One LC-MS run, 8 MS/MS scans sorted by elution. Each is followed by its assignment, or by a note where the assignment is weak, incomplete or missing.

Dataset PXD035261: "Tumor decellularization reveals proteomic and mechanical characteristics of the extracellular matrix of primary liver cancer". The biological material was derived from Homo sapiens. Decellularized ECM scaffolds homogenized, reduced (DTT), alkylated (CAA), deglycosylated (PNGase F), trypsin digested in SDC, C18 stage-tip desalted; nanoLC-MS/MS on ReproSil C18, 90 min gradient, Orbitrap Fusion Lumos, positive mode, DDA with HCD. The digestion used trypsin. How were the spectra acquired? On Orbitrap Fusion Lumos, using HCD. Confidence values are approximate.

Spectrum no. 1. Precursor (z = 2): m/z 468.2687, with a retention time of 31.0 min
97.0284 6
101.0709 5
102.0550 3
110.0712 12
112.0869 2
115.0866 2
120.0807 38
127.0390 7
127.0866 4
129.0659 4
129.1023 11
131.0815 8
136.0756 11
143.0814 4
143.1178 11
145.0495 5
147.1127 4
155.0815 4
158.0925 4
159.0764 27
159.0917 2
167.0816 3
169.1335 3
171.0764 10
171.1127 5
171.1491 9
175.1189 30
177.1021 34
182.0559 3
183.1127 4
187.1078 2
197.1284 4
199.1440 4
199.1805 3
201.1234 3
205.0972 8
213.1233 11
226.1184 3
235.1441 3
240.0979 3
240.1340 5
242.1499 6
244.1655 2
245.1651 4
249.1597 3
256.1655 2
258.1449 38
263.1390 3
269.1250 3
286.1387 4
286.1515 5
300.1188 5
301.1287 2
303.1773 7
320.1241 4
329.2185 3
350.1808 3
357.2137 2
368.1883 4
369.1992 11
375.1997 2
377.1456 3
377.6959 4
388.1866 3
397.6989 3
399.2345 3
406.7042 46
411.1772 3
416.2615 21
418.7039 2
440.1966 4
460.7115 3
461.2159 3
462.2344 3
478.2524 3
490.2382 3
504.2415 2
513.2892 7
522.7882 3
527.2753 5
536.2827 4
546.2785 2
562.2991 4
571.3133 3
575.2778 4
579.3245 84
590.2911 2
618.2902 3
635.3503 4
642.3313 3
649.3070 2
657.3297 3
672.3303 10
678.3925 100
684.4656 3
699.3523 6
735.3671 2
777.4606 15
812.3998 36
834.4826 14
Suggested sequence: TGVVYLQR (prob. 0.99)
Protein: Fibulin-2 (FBLN2, P98095)
Protein positions: 1139-1146
Taxon: Homo sapiens
Neutral mass: 934.523 Da
Peaks accounted for: imm Q = 101.0709, imm R-17 = 112.0869, a2 = 131.0815, imm Y = 136.0756, y1-17 = 158.0925, b2 = 159.0764, internal VV-28 = 171.1491, y1 = 175.1189, internal VV = 199.1440, internal VY-28 = 235.1441, b3-18 = 240.1340, internal LQ = 242.1499, internal GVV = 256.1655, b3 = 258.1449, internal VY = 263.1390, y2-17 = 286.1515, y2 = 303.1773, a4 = 329.2185, b4 = 357.2137, y3-17 = 399.2345, y3 = 416.2615, y4-17 = 562.2991, y4 = 579.3245, y5 = 678.3925, y6 = 777.4606, y7 = 834.4826

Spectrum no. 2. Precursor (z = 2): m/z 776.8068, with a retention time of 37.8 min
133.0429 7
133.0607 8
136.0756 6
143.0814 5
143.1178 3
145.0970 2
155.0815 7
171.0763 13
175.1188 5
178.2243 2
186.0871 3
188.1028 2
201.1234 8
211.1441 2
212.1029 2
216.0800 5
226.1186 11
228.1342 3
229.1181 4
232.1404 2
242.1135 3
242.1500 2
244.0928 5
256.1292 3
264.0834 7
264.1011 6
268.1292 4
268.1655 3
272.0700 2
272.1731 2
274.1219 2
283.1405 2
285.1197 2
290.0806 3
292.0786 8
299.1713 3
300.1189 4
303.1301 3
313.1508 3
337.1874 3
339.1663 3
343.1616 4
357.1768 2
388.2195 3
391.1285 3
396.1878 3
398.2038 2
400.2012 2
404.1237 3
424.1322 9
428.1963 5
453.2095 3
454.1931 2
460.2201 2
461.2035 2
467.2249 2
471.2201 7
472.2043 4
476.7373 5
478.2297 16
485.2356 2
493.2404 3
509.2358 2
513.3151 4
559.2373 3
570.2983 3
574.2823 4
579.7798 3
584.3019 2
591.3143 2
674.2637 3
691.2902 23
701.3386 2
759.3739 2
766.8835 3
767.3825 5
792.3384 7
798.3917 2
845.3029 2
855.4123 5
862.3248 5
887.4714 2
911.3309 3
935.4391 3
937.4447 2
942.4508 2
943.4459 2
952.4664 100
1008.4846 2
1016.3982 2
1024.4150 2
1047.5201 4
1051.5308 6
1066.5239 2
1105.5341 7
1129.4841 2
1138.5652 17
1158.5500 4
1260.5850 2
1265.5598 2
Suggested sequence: DINEC(cam)ETPGIC(cam)MN (prob. 0.99)
Protein: Fibrillin-1 (FBN1, P35555)
Protein positions: 613-625
Taxon: Homo sapiens
Neutral mass: 1551.599 Da
Peaks accounted for: imm C(cam) = 133.0429, y1 = 133.0607, a2 = 201.1234, b2 = 229.1181, y2 = 264.1011, b3 = 343.1616, y3 = 424.1322, b4-18 = 454.1931, b4 = 472.2043, y6-17 = 674.2637, y6 = 691.2902, y7 = 792.3384, b7-17 = 845.3029, b7 = 862.3248, b9 = 1016.3982, b10 = 1129.4841

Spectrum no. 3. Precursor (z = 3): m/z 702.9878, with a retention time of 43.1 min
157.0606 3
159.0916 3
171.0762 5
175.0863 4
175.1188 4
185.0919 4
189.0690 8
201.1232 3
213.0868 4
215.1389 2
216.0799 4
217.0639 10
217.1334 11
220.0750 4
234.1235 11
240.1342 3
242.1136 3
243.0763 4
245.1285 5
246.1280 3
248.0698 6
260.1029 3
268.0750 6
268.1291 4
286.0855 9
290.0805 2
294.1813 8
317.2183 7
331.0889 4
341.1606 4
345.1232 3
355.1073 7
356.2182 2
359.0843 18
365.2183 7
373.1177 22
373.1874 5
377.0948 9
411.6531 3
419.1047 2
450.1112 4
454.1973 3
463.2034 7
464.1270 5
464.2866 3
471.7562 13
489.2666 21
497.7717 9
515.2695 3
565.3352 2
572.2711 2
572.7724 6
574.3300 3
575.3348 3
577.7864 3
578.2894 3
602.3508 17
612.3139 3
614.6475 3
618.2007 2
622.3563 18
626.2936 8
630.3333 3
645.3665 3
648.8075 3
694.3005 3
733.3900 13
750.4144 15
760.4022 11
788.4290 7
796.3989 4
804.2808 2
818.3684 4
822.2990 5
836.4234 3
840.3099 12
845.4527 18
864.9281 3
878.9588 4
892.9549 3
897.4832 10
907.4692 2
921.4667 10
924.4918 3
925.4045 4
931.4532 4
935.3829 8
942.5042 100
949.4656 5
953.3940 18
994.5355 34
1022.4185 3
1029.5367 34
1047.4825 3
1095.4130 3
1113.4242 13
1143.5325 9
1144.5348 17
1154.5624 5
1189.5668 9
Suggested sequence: GW(ox)GPHC(cam)EIC(cam)PFQGTVAFK (prob. 0.70)
Neutral mass: 2105.942 Da
Peaks accounted for: imm W = 159.0916, b2 = 260.1029, y2 = 294.1813, y3 = 365.2183, internal PFQ = 373.1874, b7-18^2 = 411.6531, y4 = 464.2866, y9^2 = 497.7717, y5 = 565.3352, y10^2 = 577.7864, y10^2 M+1 = 578.2894, y6 = 622.3563, y7-17 = 733.3900, y7 = 750.4144, b7-18 = 822.2990, b7 = 840.3099, y8 = 897.4832, a8 = 925.4045, b8-18 = 935.3829, b8 = 953.3940, y9 = 994.5355, b9-18 = 1095.4130, b9 = 1113.4242, y10 = 1154.5624

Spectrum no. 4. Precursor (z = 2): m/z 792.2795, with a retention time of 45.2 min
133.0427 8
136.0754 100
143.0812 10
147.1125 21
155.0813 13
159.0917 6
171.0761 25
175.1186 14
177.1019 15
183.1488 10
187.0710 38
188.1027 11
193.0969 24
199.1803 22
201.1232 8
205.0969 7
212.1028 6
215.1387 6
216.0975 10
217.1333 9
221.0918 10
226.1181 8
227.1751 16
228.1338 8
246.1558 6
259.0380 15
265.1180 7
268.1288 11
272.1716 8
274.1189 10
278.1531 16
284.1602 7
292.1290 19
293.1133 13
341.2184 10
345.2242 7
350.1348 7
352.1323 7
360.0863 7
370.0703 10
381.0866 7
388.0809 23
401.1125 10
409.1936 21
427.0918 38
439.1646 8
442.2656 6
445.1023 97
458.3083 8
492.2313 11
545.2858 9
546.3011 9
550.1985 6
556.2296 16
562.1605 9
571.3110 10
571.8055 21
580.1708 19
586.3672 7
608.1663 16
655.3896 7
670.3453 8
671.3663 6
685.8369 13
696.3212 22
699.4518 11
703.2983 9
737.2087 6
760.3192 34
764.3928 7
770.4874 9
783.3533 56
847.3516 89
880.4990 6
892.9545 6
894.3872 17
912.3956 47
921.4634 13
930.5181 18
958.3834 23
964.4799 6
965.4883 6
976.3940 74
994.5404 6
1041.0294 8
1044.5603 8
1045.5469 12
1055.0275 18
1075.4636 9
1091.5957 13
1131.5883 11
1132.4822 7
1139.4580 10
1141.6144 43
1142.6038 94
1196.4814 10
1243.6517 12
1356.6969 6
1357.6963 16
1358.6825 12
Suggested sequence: C(pyrocam)DEGYESGFM(ox)MMK (prob. 0.70)
Neutral mass: 1582.544 Da
Peaks accounted for: imm Y = 136.0754, y1 = 147.1125, b2 = 259.0380, internal SGF-18 = 274.1189, y2 = 278.1531, internal SGF = 292.1290, internal EGY = 350.1348, internal GFM(ox) = 352.1323, a3 = 360.0863, b3-18 = 370.0703, b3 = 388.0809, y3 = 409.1936, b4-18 = 427.0918, internal SGFM(ox) = 439.1646, b4 = 445.1023, y4-64 = 492.2313, y4 = 556.2296, a5 = 580.1708, b5 = 608.1663, y6-64 = 696.3212, y5 = 703.2983, b6 = 737.2087, y6 = 760.3192, y7-64 = 783.3533, y7 = 847.3516, y8-64 = 912.3956, y8-18 = 958.3834, y8 = 976.3940, y9-64 = 1075.4636, y10-64 = 1132.4822, y9 = 1139.4580, y10 = 1196.4814

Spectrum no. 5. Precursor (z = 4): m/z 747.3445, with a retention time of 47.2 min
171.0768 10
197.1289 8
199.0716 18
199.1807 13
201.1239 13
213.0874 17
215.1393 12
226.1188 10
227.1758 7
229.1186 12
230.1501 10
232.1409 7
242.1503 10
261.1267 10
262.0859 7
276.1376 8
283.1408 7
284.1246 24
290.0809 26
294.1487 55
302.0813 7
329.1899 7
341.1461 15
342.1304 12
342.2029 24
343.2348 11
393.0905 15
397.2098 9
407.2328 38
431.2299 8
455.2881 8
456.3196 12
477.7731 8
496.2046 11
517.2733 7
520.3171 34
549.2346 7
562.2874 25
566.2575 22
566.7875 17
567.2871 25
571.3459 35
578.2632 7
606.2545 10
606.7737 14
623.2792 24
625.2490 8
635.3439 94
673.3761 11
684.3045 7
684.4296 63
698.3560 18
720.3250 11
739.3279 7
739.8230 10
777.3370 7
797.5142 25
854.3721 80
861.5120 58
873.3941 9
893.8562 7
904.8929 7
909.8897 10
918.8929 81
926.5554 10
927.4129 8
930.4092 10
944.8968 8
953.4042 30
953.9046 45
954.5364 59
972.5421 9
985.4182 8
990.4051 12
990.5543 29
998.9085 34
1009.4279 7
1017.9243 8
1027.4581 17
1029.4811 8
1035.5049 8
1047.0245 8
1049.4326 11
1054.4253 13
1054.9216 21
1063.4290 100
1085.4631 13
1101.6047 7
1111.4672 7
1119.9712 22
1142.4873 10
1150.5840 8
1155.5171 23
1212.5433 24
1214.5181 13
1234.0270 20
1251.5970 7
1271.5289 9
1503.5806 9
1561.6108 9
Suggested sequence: GPEGPQGPP(ox)GHQGPP(ox)GP(ox)DEC(cam)EILDIIM(ox)K (prob. 0.35); GPEGPQGPP(ox)GHQGP(ox)P(ox)GPDEC(cam)EILDIIM(ox)K (prob. 0.35)
Neutral mass: 2985.349 Da
Peaks accounted for for the first candidate: internal P(ox)G = 171.0768, internal IL-28 = 199.1807, internal LD-28 = 201.1239, internal PQ = 226.1188, internal IL = 227.1758, internal LD = 229.1186, y2-64 = 230.1501, internal IM(ox) = 261.1267, internal EC(cam)-28 = 262.0859, y2-18 = 276.1376, internal GPQ = 283.1408, b3 = 284.1246, internal EC(cam) = 290.0809, y2 = 294.1487, b4 = 341.1461, internal ILD = 342.2029, y3-64 = 343.2348, y3 = 407.2328, internal ILDI = 455.2881, y4-64 = 456.3196, internal PP(ox)GP(ox)D = 496.2046, y4 = 520.3171, b6-17 = 549.2346, b6 = 566.2575, y9-18^2 = 566.7875, y9-17^2 = 567.2871, y5-64 = 571.3459, b12^2 = 578.2632, b7-17 = 606.2545, b13^2 = 606.7737, b7 = 623.2792, internal PP(ox)GP(ox)DE = 625.2490, y5 = 635.3439, y6-64 = 684.4296, b8 = 720.3250, y7-64 = 797.5142, b18^2 = 854.3721, y7 = 861.5120, b19-18^2 = 909.8897, b19^2 = 918.8929, y8-64 = 926.5554, y8-18 = 972.5421, y8 = 990.5543, b20^2 = 998.9085, b11 = 1027.4581, b21-18^2 = 1054.4253, b21-17^2 = 1054.9216, b21^2 = 1063.4290, b22-17^2 = 1111.4672, b22^2 = 1119.9712, y9 = 1150.5840, b12 = 1155.5171, b13 = 1212.5433, b24^2 = 1234.0270

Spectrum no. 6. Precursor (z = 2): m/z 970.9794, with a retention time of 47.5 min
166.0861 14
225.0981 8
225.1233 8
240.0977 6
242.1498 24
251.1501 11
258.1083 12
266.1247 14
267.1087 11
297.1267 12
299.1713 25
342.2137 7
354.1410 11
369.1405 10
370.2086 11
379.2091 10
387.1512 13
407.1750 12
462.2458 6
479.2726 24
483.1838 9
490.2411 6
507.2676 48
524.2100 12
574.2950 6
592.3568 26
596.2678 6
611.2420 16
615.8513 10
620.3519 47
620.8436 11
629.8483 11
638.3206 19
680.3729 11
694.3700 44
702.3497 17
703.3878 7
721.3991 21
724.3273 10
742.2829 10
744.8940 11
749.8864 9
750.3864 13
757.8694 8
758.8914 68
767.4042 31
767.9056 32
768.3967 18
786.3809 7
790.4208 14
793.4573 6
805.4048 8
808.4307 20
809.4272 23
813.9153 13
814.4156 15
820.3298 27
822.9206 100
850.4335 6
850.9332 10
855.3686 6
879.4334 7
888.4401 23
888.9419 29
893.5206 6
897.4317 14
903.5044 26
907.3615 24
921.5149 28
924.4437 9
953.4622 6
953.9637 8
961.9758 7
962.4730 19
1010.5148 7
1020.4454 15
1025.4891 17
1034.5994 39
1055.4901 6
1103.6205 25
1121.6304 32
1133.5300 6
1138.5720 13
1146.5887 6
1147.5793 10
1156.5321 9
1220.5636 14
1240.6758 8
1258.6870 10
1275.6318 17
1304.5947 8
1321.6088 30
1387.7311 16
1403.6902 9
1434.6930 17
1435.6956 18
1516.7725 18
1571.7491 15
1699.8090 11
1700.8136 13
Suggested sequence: LQGAHLTSILSHEEQMF (prob. 0.99)
Protein: Versican core protein (VCAN, P13611)
Protein positions: 3199-3215
Taxon: Homo sapiens
Neutral mass: 1939.944 Da
Peaks accounted for: y1 = 166.0861, internal SH = 225.0981, b2-17 = 225.1233, internal EQ-18 = 240.0977, b2 = 242.1498, internal HL = 251.1501, internal EQ = 258.1083, internal GAH = 266.1247, internal HE = 267.1087, y2 = 297.1267, b3 = 299.1713, a4 = 342.2137, internal SHE = 354.1410, internal EEQ-18 = 369.1405, b4 = 370.2086, internal GAHL = 379.2091, internal EEQ = 387.1512, y3-18 = 407.1750, a5 = 479.2726, internal SHEE = 483.1838, b5-17 = 490.2411, b5 = 507.2676, internal HEEQ = 524.2100, a6 = 592.3568, b6 = 620.3519, b12-18^2 = 620.8436, b12^2 = 629.8483, b13^2 = 694.3700, b7-18 = 703.3878, b7 = 721.3991, b14-18^2 = 749.8864, b14-18^2 M+1 = 750.3864, b14^2 = 758.8914, y13^2 = 786.3809, b8-18 = 790.4208, b8 = 808.4307, b15-18^2 = 813.9153, b15-18^2 M+1 = 814.4156, y6 = 820.3298, b15^2 = 822.9206, b16-18^2 = 879.4334, b16^2 = 888.4401, b16^2 M+1 = 888.9419, a9 = 893.5206, b9-18 = 903.5044, y7 = 907.3615, b9 = 921.5149, p-18^2 = 961.9758, p-17^2 = 962.4730, y8 = 1020.4454, b10 = 1034.5994, b11-18 = 1103.6205, b11 = 1121.6304, y9 = 1133.5300, y10 = 1220.5636, b12-18 = 1240.6758, b12 = 1258.6870, y11 = 1321.6088, b13 = 1387.7311, y12 = 1434.6930, y12 M+1 = 1435.6956, b14 = 1516.7725, y13 = 1571.7491, y15 = 1699.8090, y15 M+1 = 1700.8136

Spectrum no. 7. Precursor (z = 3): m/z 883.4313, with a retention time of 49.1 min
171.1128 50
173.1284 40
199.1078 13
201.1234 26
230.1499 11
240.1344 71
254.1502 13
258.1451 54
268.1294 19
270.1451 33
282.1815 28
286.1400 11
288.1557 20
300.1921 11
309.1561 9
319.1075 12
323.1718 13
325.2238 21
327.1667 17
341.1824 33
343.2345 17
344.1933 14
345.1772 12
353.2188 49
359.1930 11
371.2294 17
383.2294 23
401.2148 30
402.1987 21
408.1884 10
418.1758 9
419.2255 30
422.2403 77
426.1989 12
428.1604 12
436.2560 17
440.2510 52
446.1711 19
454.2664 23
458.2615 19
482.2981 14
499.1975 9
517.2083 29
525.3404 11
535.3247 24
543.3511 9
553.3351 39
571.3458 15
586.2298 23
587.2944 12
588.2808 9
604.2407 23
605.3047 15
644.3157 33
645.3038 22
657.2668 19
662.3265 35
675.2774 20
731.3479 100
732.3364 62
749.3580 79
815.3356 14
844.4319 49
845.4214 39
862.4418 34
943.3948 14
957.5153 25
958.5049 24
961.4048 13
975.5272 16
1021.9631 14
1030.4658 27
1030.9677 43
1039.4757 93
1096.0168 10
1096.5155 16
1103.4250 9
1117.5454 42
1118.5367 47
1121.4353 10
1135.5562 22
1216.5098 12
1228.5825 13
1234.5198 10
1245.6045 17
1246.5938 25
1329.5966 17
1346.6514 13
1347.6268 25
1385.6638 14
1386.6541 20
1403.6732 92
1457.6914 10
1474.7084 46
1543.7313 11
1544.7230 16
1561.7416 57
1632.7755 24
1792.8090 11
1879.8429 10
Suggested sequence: no reliable match
Neutral mass: 2647.272 Da

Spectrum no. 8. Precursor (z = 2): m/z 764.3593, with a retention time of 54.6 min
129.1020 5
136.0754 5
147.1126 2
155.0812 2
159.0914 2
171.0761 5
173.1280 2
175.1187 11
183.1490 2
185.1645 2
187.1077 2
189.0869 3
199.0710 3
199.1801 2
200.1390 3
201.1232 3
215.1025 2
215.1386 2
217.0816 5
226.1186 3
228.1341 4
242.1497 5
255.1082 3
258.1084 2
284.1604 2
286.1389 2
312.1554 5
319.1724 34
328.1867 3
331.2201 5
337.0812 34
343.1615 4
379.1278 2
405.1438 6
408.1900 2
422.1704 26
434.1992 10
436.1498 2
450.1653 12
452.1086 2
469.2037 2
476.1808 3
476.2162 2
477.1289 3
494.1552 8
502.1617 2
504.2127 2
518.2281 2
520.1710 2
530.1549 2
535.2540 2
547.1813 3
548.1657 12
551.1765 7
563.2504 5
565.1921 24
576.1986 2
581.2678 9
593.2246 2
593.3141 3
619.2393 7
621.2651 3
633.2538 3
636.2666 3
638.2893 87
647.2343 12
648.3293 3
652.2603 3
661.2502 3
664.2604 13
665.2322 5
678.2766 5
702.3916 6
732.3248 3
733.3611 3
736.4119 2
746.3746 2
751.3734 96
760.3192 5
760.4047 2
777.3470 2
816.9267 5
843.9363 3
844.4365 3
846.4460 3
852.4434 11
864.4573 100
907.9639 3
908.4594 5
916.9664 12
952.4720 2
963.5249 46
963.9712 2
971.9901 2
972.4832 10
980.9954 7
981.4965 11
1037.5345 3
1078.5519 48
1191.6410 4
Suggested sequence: AC(triox)NLDVILGFDGSR (prob. 0.85)
Protein: Collagen alpha-3(VI) chain (COL6A3, P12111)
Protein positions: 1834-1847
Taxon: Homo sapiens
Neutral mass: 1526.704 Da
Peaks accounted for: y1 = 175.1187, internal DV-28 = 187.1077, internal NL-28 = 200.1390, internal DV = 215.1025, internal NL = 228.1341, y3 = 319.1724, internal LDV = 328.1867, b3 = 337.0812, internal NLD = 343.1615, internal C(triox)NL = 379.1278, a4 = 422.1704, y4 = 434.1992, b4 = 450.1653, internal C(triox)NLD = 494.1552, b5-18 = 547.1813, b5-17 = 548.1657, b5 = 565.1921, y5 = 581.2678, y6-17 = 621.2651, a6 = 636.2666, y6 = 638.2893, b6-17 = 647.2343, b6 = 664.2604, y7-18 = 733.3611, y7 = 751.3734, b7-17 = 760.3192, b7 = 777.3470, y8-18 = 846.4460, y8 = 864.4573, y9 = 963.5249, y10 = 1078.5519, y11 = 1191.6410